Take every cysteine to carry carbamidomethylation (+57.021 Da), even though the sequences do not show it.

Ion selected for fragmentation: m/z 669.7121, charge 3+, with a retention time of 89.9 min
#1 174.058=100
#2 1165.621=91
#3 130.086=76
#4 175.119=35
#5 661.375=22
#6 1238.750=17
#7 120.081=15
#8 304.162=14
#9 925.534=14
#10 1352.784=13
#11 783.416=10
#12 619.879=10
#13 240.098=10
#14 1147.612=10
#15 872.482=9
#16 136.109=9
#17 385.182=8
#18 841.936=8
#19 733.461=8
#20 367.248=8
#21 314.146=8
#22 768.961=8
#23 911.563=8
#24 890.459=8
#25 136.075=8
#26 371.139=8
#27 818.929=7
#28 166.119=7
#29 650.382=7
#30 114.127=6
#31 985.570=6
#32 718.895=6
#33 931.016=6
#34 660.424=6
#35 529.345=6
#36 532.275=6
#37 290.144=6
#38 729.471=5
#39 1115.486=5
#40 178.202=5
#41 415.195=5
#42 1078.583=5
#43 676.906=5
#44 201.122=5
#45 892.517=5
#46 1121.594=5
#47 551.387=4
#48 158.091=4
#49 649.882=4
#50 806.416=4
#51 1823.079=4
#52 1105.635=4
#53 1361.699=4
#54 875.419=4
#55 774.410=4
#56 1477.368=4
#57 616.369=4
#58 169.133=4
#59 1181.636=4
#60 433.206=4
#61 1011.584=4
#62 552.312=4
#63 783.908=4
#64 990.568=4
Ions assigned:
175.119: y1 +R
290.144: y2 +D
872.482: y7
985.570: y8 +L
1238.750: y10 +PK(+28.03)
619.879: y10 2+
1352.784: y11 +N
676.906: y11 2+
768.961: y13 2+ +AI
925.534: y16 2+ +ANQ
158.091: y1-NH3
130.086: a1
201.122: a2
314.146: internal ANQ
385.182: internal ANQA
Suggested sequence: (+28.03)-EANQAINPK(+28.03)LLQLVEDR [90%]
Chemical formula: C88H151N25O28
Mass error: -0.8 ppm
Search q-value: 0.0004
Protein: Probable ATP-dependent RNA helicase DDX5 (Ddx5, Q61656)
Residues: 462-478

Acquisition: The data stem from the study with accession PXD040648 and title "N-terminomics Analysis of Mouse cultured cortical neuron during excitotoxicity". This sample is of Mus musculus origin. Sample details: strain: C57BL/6; material: primary cortical neurons (embryonic, 7 days in vitro); medium: neurobasal medium with B27; extract: N-terminal peptide enrichment (TAILS); fraction: fraction 1. Proteins were proteolysed with trypsin. Fragmentation was carried out by HCD, with LTQ Orbitrap as the instrument.